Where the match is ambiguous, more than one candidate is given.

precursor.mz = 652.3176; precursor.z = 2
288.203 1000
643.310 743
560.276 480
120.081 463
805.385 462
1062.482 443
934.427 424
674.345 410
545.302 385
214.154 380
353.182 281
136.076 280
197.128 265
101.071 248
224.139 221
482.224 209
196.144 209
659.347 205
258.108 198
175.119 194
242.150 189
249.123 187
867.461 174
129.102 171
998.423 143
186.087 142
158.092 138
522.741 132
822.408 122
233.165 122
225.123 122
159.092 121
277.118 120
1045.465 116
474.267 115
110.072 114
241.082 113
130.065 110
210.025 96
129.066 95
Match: QLQEMEAADLR
Reliability: 0.99
Other candidates: none
Molecular formula: C53H90N16O20S | Calculated mass: 1302.6238 Da | Precursor error: -2.4 ppm | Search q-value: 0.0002 | Organism: Toxoplasma gondii | Measured neutral mass: 1302.621 Da | Order taken from the database: Q1-L2, A8-D9
What each peak is:
175.119,y1+
288.203,y2+
474.267,y4+
545.302,y5+
674.345,y6+
805.385,y7+
934.427,y8+
1062.482,y9+
242.150,b2+
158.092,y1-NH3+
1045.465,y9-NH3+
522.741,y9-H2O++
224.139,b2-H2O+
225.123,b2-NH3+
353.182,b3-NH3+
482.224,b4-NH3+
998.423,b9-H2O+
101.071,a1+
214.154,a2+
643.310,p-H2O++
258.108,int. QE

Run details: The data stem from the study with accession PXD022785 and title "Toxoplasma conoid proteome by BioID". Source species: Toxoplasma gondii RH. Sample conditions: strain: RH Δku80 TATi; material: tachyzoites; treatment: biotin; dose: 150 µM; time: 24 h; medium: ED1 medium in human foreskin fibroblasts; extract: streptavidin pulldown. The proteins underwent trypsin digestion. Instrument = Q Exactive.